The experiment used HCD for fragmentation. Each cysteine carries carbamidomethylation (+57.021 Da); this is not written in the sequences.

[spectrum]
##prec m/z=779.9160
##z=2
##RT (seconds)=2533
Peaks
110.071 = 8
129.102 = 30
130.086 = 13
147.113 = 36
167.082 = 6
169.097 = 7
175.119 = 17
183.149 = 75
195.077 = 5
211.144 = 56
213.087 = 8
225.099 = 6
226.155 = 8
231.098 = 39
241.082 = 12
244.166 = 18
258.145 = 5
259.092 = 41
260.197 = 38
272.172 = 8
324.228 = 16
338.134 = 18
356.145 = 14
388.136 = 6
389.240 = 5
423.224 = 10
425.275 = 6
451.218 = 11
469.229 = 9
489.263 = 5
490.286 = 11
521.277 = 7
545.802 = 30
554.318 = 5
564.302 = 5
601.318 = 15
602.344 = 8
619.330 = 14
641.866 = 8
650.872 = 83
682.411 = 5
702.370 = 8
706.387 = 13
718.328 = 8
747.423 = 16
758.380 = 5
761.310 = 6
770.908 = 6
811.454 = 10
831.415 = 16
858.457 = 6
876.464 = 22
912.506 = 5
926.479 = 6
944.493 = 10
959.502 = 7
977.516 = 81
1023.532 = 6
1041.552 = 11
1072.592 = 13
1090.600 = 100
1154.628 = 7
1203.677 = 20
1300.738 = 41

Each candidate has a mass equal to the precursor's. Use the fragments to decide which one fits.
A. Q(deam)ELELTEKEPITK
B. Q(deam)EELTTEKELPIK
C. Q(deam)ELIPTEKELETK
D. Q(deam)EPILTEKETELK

Answer: D
Matched ions (b and y): 4 for A, 6 for B, 10 for C and 18 for D.

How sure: very high, 99%
Fragment matches:
m/z 1090.600: y9
m/z 650.872: y11^2
m/z 977.516: y8
m/z 183.149: internal PI-CO
m/z 211.144: internal PI
m/z 259.092: b2
m/z 1300.738: y11
m/z 231.098: a2
m/z 260.197: y2
m/z 147.113: y1
m/z 129.102: y1-H2O
m/z 545.802: y9^2
m/z 876.464: y7
m/z 1203.677: y10
m/z 338.134: b3-H2O
m/z 747.423: y6
m/z 324.228: internal PIL
m/z 601.318: y5-H2O
m/z 619.330: y5
m/z 356.145: b3
m/z 706.387: y12-H2O^2
m/z 130.086: y1-NH3
m/z 1072.592: y9-H2O
m/z 241.082: b2-H2O
m/z 490.286: y4
m/z 451.218: b4-H2O
m/z 469.229: b4
m/z 602.344: y10^2
m/z 641.866: y11-H2O^2
m/z 959.502: y8-H2O
m/z 425.275: internal PILT
m/z 858.457: y7-H2O
m/z 770.908: precursor-H2O^2
m/z 489.263: y8^2
m/z 564.302: b5-H2O
m/z 554.318: internal PILTE
m/z 682.411: internal PILTEK
m/z 258.145: internal EK
m/z 389.240: y3